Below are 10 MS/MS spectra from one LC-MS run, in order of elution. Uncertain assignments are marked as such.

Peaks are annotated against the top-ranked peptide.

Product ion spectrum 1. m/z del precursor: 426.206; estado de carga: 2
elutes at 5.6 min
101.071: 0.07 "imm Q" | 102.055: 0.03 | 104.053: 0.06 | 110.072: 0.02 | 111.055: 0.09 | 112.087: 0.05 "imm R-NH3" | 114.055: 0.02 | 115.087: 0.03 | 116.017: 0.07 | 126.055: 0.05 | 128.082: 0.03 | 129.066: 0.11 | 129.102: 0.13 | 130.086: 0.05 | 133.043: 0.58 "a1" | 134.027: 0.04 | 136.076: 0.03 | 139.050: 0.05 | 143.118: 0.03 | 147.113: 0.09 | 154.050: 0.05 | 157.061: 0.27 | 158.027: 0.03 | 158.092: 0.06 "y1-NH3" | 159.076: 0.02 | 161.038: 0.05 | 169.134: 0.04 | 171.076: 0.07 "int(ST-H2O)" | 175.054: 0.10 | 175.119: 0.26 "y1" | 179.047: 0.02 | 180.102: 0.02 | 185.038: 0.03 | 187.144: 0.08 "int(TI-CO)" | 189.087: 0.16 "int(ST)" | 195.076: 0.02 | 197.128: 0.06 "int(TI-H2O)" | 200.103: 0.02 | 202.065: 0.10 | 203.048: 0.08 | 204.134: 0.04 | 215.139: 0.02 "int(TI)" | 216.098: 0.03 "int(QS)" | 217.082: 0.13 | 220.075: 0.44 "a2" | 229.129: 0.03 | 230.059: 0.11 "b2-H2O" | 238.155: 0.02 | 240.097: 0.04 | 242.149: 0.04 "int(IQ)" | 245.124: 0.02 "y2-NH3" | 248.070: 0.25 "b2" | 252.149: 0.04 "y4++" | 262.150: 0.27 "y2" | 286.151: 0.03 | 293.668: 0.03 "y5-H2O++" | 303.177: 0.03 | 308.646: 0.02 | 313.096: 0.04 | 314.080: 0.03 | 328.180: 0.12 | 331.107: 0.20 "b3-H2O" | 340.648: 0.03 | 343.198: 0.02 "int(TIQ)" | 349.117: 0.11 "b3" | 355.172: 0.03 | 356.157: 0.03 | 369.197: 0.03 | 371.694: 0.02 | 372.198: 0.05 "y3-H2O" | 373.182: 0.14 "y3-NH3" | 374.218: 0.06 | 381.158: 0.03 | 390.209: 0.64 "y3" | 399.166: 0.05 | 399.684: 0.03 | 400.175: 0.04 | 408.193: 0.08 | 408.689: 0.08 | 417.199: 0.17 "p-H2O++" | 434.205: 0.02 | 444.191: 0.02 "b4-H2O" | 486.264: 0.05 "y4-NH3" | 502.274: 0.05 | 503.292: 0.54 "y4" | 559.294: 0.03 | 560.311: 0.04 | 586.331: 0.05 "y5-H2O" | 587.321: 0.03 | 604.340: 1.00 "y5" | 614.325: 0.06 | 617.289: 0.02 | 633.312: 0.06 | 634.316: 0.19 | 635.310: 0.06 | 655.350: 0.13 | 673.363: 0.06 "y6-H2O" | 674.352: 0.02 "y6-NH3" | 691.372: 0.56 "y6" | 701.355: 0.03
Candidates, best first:
1. C(+57.02)STIQSR [95%]
Cleavages seen: 6 of 6 | Measured neutral mass: 850.397 Da | Residues the ladder does not order: none

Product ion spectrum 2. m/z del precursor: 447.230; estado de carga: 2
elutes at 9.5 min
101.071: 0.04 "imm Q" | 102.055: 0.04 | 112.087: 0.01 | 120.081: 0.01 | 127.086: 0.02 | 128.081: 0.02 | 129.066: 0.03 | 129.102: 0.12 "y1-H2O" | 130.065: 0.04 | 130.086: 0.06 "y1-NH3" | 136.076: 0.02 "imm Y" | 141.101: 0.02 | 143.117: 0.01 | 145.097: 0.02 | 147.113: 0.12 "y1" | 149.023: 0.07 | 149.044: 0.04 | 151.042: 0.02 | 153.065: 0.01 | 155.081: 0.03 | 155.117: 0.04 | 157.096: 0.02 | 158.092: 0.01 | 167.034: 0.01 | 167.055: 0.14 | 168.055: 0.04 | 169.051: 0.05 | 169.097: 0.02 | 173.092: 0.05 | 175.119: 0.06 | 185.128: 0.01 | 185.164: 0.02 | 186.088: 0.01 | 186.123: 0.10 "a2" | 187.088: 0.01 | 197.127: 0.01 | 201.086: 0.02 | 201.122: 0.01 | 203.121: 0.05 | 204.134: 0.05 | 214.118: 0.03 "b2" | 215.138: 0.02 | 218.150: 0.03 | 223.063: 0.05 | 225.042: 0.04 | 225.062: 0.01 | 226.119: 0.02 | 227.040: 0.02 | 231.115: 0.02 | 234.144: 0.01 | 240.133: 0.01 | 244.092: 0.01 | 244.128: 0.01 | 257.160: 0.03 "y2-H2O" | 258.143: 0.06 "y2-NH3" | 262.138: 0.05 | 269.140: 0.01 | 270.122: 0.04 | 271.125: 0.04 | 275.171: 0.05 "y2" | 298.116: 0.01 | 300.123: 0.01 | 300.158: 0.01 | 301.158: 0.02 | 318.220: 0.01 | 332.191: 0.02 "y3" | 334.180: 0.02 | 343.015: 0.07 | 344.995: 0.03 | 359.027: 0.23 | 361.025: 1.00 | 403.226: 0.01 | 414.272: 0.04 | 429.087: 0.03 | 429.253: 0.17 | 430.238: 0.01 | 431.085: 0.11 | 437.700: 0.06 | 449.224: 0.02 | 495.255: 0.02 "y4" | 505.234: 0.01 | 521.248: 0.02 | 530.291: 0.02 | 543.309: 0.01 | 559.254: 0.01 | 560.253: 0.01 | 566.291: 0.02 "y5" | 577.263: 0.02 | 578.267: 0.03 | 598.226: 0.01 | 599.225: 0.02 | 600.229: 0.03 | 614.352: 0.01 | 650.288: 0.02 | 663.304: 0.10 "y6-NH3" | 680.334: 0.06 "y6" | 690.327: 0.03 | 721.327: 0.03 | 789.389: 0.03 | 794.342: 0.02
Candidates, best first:
1. NVNAYGQK [90%]
Cleavages seen: 6 of 7 | Measured neutral mass: 892.445 Da | Residues the ladder does not order: N1-V2

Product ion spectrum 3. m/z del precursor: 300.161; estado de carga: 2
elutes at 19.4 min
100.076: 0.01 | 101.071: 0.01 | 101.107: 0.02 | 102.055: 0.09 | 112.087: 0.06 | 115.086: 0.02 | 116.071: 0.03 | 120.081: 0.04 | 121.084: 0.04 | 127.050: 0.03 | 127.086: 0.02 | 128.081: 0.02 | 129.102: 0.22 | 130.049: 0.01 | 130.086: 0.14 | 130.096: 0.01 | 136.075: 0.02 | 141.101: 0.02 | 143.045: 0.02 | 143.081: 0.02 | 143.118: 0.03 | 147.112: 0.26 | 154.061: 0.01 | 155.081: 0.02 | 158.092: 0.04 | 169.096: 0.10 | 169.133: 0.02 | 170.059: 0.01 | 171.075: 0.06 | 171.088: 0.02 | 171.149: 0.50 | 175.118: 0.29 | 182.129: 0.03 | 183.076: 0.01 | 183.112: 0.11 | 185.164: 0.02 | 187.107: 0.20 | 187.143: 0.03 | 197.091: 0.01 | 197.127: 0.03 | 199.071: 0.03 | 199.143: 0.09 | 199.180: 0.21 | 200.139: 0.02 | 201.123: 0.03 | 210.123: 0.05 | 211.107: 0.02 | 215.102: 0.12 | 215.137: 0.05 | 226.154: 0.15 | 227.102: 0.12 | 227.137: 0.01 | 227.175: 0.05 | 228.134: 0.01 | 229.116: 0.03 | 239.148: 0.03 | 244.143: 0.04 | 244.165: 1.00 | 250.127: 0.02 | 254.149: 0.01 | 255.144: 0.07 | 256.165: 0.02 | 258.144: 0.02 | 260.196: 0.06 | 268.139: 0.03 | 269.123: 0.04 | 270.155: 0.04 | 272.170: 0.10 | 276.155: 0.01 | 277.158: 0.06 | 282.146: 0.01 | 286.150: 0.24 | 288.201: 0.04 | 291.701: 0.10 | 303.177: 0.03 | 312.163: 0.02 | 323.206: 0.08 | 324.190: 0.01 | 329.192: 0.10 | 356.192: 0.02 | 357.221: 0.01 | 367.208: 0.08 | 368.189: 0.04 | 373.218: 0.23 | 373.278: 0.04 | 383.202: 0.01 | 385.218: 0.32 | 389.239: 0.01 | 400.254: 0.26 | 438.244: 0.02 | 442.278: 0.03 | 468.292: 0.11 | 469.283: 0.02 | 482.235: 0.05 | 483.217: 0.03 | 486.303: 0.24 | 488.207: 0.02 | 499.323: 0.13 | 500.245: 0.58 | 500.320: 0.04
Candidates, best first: no reliable match
Measured neutral mass: 598.307 Da

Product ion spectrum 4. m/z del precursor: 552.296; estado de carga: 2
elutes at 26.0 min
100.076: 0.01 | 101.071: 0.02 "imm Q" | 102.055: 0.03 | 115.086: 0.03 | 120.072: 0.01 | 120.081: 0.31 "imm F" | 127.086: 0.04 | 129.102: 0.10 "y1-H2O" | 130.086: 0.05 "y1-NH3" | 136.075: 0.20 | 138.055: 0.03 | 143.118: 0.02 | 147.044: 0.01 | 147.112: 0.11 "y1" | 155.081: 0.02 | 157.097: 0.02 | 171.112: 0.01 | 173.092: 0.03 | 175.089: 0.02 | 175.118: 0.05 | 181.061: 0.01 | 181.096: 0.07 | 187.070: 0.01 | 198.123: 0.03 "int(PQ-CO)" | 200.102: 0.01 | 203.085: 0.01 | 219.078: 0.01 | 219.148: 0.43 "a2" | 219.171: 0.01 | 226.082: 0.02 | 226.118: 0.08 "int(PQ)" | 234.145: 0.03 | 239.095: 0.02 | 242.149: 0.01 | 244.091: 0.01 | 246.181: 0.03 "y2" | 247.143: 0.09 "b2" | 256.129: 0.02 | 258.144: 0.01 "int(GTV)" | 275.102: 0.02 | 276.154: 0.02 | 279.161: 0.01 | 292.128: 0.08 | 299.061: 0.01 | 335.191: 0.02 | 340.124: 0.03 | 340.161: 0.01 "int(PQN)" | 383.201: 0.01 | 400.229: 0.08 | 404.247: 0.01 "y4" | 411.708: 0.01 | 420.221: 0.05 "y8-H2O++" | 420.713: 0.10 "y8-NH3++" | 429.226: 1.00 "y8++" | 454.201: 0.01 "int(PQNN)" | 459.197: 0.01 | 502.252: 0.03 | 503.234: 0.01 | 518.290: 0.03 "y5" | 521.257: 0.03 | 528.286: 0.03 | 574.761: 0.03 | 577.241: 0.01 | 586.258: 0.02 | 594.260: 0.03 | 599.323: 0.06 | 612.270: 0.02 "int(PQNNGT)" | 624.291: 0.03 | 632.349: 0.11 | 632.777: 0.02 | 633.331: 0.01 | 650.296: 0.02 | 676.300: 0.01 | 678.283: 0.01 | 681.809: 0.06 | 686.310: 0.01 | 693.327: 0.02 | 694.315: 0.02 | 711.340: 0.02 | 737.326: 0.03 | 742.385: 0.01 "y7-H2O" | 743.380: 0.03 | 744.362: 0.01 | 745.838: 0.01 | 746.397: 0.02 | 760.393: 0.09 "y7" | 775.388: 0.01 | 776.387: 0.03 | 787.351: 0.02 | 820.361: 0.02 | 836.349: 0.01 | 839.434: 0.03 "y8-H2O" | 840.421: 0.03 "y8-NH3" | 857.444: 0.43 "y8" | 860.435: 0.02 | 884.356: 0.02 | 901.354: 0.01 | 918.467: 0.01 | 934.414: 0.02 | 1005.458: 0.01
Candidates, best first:
1. FVPQNNGTVK [85%]
Cleavages seen: 6 of 9 | Measured neutral mass: 1102.577 Da | Residues the ladder does not order: F1-V2, Q4-N5, G7-T8
Looks chimeric with: ENNFAQPGAR/2 at m/z 552.27, with y1 = 175.118 | b2 = 244.091 | y4 = 400.229 | y5 = 528.286 | y6 = 599.323 | y7 = 746.397 | y8 = 860.435

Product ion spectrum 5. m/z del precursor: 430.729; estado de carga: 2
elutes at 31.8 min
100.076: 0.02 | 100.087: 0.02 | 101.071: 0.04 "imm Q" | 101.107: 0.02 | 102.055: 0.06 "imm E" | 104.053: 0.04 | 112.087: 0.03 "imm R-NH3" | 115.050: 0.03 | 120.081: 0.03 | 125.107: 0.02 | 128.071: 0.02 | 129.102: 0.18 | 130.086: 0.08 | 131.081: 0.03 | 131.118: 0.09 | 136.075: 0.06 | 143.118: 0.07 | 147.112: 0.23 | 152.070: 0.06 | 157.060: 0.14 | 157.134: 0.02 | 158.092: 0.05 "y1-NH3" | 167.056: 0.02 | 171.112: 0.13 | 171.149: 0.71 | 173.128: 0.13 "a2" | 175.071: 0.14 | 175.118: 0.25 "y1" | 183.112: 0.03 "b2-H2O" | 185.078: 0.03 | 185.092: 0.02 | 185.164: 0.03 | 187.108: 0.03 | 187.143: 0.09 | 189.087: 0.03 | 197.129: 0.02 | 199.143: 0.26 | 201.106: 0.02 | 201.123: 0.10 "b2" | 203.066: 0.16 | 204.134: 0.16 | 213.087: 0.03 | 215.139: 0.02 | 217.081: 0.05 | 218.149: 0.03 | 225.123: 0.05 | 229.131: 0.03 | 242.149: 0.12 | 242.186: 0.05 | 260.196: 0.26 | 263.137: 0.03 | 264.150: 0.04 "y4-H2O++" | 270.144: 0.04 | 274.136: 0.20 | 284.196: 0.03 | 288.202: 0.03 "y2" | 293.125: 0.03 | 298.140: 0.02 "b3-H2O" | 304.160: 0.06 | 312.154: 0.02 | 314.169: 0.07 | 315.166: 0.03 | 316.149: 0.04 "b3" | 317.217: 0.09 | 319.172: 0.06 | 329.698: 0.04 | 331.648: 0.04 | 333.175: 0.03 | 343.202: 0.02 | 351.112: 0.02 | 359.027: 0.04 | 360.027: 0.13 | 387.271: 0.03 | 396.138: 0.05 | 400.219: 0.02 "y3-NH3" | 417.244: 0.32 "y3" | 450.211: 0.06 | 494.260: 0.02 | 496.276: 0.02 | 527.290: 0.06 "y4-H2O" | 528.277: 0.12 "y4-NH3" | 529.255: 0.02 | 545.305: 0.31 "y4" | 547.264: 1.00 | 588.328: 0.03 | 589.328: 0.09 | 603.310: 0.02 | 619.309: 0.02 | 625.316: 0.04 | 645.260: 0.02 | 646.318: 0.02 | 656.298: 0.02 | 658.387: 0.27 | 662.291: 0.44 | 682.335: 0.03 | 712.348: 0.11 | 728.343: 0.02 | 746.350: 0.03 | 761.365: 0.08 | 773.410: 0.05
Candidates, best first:
1. ISDQELR [75%]
Measured neutral mass: 859.443 Da
Looks chimeric with: VVDPMSGR/2 at m/z 430.72, with b2 = 199.143 | b3 = 314.169 | y3 = 319.172 | y4 = 450.211 | y5 = 547.264 | y6 = 662.291

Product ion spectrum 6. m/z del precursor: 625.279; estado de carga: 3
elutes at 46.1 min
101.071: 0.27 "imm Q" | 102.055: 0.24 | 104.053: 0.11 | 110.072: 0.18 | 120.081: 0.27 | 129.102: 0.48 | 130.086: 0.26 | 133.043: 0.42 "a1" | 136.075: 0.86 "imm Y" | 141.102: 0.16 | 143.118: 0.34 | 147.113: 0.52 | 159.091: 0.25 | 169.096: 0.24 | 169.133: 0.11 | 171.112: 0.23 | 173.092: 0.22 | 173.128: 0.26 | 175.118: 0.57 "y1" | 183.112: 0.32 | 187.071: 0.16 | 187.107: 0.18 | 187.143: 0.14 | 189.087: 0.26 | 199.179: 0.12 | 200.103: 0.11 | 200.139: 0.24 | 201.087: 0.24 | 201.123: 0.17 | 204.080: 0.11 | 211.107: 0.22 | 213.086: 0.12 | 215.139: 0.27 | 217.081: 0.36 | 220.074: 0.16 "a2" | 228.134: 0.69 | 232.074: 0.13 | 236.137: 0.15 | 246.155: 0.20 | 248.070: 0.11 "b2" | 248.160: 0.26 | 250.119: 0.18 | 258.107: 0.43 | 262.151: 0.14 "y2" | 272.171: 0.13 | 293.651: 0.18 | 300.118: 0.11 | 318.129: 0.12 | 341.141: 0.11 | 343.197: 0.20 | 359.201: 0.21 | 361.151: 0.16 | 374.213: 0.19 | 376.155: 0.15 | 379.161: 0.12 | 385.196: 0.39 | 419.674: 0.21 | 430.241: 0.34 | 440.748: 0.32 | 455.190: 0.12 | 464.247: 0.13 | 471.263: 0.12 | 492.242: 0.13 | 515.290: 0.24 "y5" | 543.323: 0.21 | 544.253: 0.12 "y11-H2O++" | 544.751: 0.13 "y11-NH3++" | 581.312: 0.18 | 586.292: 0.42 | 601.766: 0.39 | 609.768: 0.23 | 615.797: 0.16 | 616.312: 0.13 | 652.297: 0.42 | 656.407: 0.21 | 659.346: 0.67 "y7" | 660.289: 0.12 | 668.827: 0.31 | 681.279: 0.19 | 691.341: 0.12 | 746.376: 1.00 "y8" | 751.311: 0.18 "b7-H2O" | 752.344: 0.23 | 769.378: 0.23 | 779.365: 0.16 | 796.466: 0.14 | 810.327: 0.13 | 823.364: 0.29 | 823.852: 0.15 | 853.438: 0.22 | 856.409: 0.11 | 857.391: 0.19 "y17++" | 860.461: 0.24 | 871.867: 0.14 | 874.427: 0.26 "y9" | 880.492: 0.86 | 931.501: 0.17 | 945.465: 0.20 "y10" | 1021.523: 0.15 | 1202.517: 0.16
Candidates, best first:
1. C(+57.02)SYSVTAC(+57.02)AQSGSGPVSR [95%]
Cleavages seen: 9 of 17 | Measured neutral mass: 1872.815 Da | Residues the ladder does not order: Y3-C8, G12-S13, G14-V16

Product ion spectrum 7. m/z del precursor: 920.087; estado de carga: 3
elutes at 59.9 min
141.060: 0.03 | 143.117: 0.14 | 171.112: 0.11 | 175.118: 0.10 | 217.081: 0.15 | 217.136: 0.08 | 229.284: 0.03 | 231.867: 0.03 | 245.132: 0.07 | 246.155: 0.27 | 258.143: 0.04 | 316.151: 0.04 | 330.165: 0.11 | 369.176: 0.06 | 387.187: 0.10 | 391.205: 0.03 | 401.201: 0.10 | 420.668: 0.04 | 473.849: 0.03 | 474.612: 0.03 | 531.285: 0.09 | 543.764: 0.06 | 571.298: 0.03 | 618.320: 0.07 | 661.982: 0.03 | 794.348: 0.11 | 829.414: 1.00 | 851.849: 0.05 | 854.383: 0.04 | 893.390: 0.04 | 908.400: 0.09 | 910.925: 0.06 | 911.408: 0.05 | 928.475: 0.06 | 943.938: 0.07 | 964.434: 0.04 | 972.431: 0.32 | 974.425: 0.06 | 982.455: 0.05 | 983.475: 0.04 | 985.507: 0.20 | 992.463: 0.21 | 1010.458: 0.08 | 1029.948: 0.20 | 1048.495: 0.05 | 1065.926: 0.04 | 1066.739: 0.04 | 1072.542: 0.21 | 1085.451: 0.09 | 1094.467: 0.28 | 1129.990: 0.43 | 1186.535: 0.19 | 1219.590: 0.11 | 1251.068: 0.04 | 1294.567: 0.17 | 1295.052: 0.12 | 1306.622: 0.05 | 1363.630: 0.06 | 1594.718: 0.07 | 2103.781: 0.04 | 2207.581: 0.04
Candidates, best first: unknown
Measured neutral mass: 2757.239 Da

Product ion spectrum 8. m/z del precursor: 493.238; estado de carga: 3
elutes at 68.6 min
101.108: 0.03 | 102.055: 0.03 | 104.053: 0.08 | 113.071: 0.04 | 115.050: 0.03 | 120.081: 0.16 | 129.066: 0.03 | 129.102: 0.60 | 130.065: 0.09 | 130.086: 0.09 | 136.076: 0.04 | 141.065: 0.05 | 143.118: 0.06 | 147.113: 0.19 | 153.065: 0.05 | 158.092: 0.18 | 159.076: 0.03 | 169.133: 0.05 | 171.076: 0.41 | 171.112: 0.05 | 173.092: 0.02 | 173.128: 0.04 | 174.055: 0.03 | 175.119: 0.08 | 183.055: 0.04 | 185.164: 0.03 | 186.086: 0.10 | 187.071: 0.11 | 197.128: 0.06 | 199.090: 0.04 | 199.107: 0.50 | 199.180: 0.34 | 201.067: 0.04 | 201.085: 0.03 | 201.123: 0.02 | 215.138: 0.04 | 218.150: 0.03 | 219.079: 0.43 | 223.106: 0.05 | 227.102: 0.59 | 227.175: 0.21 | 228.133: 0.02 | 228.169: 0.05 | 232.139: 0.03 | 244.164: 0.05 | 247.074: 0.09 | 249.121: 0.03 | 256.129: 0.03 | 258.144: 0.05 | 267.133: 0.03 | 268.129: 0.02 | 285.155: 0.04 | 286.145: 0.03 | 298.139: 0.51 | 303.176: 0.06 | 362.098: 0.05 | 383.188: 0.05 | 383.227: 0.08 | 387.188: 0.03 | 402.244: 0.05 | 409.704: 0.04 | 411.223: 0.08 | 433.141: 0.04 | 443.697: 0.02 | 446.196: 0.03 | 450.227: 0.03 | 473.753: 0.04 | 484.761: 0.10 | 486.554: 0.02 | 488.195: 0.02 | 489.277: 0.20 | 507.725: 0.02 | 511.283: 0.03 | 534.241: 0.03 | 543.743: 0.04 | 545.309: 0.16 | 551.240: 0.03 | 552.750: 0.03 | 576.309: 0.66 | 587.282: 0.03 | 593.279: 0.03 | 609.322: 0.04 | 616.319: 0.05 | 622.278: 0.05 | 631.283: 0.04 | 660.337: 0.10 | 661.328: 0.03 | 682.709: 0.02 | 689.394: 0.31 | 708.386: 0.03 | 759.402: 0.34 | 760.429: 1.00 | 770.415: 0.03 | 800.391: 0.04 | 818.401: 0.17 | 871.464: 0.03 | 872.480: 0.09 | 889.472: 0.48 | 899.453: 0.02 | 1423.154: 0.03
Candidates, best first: no confident match
Measured neutral mass: 1476.692 Da

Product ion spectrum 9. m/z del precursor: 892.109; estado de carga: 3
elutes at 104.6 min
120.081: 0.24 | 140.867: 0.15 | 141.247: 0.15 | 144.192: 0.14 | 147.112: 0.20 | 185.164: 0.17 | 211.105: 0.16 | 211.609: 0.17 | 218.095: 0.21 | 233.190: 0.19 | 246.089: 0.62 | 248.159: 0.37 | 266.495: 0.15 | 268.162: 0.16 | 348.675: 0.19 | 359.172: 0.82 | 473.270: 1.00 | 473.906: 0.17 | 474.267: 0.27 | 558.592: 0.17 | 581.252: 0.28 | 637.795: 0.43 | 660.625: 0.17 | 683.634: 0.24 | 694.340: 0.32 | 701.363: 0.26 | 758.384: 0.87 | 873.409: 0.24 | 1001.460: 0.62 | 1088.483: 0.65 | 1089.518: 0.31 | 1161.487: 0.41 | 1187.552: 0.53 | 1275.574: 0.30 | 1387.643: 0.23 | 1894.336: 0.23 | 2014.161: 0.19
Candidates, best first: unknown
Measured neutral mass: 2673.305 Da
Part of the spectrum fits: NMITGAAQMDGAILVVSGADGPMPQTK/3 at m/z 891.77, with y1 = 147.112 | b2 = 246.089 | y2 = 248.159 | b3 = 359.172 | y4 = 473.270 | y6 = 701.363 | y7 = 758.384 | y8 = 873.409

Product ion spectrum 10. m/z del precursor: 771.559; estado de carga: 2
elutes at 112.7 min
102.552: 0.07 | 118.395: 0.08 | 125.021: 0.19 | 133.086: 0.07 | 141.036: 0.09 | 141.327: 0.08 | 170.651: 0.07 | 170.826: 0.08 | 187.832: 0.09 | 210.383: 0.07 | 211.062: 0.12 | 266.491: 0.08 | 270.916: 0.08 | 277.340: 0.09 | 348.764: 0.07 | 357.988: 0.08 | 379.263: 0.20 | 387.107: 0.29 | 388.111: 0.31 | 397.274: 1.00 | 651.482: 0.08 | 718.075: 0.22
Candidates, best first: no confident match
Measured neutral mass: 1541.103 Da

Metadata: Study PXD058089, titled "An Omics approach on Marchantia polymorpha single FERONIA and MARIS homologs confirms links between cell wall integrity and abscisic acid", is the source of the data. The sample comes from Marchantia polymorpha. Enzymatic digestion was performed using trypsin. Spectra from Q Exactive Plus, fragmentation method HCD.